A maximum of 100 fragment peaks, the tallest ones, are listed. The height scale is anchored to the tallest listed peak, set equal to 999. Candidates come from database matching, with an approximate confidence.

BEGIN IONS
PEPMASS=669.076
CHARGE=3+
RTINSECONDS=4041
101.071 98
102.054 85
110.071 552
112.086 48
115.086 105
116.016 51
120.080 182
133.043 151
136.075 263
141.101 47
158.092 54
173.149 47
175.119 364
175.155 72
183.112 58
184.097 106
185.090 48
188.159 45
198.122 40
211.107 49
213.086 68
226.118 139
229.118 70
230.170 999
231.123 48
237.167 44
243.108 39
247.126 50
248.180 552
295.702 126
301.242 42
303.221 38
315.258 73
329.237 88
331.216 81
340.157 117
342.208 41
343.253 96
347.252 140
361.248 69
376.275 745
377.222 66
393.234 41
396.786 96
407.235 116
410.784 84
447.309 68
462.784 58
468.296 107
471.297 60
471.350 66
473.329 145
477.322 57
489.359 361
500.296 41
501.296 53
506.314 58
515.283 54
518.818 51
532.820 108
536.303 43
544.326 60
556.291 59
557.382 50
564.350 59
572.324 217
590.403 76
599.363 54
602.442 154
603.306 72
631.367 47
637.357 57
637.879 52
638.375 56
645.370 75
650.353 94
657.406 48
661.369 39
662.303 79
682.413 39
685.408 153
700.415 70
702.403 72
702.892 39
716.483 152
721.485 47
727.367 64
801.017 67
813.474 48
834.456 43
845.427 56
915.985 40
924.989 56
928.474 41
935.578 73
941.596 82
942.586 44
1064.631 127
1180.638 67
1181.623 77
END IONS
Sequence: LK(+229.16)HLVDEPQNLIK(+229.16)
Conf.: 99%
Competing matches: none found
Modified residues: a TMT 6/10/11-plex tag on K2 and a TMT 6/10/11-plex tag on K13; Formula: C86[13C]8H159N21[15N]2O24; Calculated monoisotopic mass: 2004.2137 Da; Explained intensity: 41%; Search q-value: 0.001; Measured neutral mass: 2004.206 Da; Residues whose order the peaks leave open: L1-K2, H3-L4, P8-Q9
Annotated peaks:
376.28,y1 +K(+229.16)
489.36,y2 +I
602.44,y3 +L
716.48,y4 +N
941.60,y6 +PQ
471.30,y6^2
471.35,b2 +LK(+229.16)
721.49,b4 +HL
361.25,b4^2
410.78,b5^2 +V
935.58,b6 +D
468.30,b6^2
1064.63,b7 +E
532.82,b7^2
645.37,b9^2 +PQ
702.40,b10^2 +N
462.78,y6-NH3^2
590.40,b3-H2O
295.70,b3-H2O^2
101.07,immonium Q
102.05,immonium E
110.07,immonium H
230.17,whole tag

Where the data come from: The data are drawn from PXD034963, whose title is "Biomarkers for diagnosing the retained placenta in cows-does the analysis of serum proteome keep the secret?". Taxonomy: Bos taurus. Experimental condition: material: serum; time: 12-24 h after calving; mixed groups: retained placenta and physiologic puerperium samples plus pooled internal standard. Protein cleavage by trypsin. Instrument of acquisition: Q Exactive.